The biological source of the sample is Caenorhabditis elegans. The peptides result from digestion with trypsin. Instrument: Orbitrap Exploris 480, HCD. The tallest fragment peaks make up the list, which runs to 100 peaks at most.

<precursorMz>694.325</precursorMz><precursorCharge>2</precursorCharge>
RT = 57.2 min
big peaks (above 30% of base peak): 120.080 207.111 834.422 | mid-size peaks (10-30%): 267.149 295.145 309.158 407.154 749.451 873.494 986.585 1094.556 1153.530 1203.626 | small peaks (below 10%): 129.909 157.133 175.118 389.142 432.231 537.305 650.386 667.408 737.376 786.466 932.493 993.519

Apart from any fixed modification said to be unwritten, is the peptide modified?
No reportable modification.

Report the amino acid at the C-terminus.
Arginine, i.e. R.

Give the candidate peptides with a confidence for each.
  SFDGFPFTWQR - very strong

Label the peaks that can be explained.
{"120.080": "F immonium", "175.118": "y1", "207.111": "a2", "389.142": "b4-18", "407.154": "b4", "737.376": "y5", "834.422": "y6", "1153.530": "y9"}

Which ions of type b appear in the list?
b4.